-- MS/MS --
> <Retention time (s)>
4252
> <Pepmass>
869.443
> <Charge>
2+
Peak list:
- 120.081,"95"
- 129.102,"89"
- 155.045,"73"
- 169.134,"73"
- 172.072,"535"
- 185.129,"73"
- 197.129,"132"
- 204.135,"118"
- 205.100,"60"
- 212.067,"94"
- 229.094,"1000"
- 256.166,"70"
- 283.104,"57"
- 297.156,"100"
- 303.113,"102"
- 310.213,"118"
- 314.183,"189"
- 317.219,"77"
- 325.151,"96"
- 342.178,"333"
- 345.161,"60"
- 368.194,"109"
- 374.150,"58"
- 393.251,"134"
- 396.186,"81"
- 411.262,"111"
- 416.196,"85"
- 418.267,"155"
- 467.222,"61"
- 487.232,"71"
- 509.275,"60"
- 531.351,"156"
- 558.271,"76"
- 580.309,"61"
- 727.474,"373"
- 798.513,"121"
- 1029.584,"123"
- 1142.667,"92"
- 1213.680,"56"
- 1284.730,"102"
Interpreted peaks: 120.081 (imm(F)) | 129.102 (y1-H2O) | 205.100 (a2) | 580.309 (y11-NH3++)
Possible peptides:
1. TMESIGIGFQILDDAK	toss-up
Observed mass: 1736.871 Da
Likely also present: NGGIIAAIC(cam)AAPVLTLGK (2+, m/z 870.00): 172.072 (b2) | 204.135 (y2) | 229.094 (b3) | 317.219 (y3) | 342.178 (b4) | 418.267 (y4) | 531.351 (y5) | 727.474 (y7) | 798.513 (y8) | 1142.667 (y11) | 1284.730 (y13)

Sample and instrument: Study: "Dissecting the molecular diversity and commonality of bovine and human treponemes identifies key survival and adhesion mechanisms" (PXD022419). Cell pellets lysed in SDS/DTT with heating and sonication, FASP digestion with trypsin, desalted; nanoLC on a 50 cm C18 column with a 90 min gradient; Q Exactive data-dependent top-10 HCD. Experimental condition: material: cell pellet. Proteolysis was carried out with trypsin. The measurements were made on Q Exactive.